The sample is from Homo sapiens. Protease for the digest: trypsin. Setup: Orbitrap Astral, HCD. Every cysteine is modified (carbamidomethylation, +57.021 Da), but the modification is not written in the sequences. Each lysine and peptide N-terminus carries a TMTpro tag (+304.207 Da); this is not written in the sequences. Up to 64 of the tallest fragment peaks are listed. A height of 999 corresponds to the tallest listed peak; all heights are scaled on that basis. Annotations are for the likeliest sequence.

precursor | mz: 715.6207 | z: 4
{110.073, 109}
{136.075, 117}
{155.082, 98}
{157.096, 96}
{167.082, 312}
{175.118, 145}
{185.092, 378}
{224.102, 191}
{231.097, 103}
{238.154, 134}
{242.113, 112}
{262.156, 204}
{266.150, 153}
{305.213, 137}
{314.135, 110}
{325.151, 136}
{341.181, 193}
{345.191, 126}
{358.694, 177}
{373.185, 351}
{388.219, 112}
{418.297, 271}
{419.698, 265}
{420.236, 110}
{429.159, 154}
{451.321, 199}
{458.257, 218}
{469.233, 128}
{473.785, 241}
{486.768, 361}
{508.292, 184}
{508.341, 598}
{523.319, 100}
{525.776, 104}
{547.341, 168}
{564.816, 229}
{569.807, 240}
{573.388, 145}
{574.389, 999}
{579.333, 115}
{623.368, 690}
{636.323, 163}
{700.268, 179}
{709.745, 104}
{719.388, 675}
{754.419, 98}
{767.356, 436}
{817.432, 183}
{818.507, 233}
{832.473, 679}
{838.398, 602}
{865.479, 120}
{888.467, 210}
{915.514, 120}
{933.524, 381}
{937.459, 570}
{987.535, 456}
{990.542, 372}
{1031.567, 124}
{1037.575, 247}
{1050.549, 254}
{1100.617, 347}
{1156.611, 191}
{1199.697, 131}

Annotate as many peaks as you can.
y3+: 623.368
b5+: 838.398
y2+: 508.341
b6+: 937.459
b4+: 767.356
b7+: 1050.549
y7+: 1037.575
y1+: 451.321
b3+: 636.323
intact tag: 305.213
b1+: 420.236
y4+: 754.419

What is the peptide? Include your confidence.
DSEMAVIVQDTETVPSVMDGK
Chance of being right: 0.99